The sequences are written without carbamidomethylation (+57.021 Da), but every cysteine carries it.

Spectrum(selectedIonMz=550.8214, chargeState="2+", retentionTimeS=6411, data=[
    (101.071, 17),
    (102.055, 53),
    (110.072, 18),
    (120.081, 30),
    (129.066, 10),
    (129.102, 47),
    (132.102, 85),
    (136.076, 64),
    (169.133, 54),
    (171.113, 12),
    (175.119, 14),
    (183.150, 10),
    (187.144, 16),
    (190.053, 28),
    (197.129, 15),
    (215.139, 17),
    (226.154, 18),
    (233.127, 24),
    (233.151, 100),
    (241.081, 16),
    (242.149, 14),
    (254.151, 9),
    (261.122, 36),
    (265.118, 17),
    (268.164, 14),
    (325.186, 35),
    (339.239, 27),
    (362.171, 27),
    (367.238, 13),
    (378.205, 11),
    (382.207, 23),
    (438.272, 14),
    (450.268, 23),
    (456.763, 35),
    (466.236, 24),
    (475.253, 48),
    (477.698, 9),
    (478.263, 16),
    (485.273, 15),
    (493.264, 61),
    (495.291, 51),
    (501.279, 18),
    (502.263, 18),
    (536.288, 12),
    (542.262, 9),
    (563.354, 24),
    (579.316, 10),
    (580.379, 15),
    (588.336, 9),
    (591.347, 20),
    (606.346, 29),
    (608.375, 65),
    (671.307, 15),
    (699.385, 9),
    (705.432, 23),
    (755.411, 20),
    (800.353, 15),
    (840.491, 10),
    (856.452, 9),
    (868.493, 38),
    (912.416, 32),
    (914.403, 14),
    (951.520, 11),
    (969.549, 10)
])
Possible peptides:
- LGPVQLPYTL (confidence 99%)
Chemical formula: C53H85N11O14
Monoisotopic mass: 1099.6277 Da
Error: +0.5 ppm
Backbone bonds with an ion: 8 of 9
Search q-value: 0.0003
Observed mass: 1099.628 Da
Cleavage: one end was not made by the enzyme
Residues the ladder does not order: L1-G2
Peaks accounted for: immonium Q at 101.071, y1+ at 132.102, immonium Y at 136.076, int. PV-CO at 169.133, b2+ at 171.113, int. PV at 197.129, y2-H2O+ at 215.139, int. PY-CO at 233.127, y2+ at 233.151, int. QL at 242.149, int. GPV at 254.151, int. PY at 261.122, int. YT at 265.118, b3+ at 268.164, int. PVQ at 325.186, a4+ at 339.239, int. PYT at 362.171, b4+ at 367.238, y3-H2O+ at 378.205, int. GPVQ at 382.207, int. PVQL at 438.272, y4-H2O+ at 475.253, b5-NH3+ at 478.263, y4+ at 493.264, b5+ at 495.291, int. QLPY at 502.263, a6+ at 580.379, y5-H2O+ at 588.336, b6-NH3+ at 591.347, y5+ at 606.346, b6+ at 608.375, b7+ at 705.432, b8+ at 868.493, b9-H2O+ at 951.520, b9+ at 969.549

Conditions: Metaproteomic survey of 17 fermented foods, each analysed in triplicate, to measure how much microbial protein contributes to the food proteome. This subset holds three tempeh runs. Bead-beating lysis in 5% SDS, S-Trap digestion with trypsin, 1 µg peptides on 75 cm PepMap C18 nanoLC, 140 min gradient, Orbitrap Exploris 480 DDA top-15. Recorded for this sample: material: tempeh; extract: SDS lysate, S-Trap tryptic peptides. The proteins had been digested by trypsin. These are HCD spectra acquired on Orbitrap Exploris 480.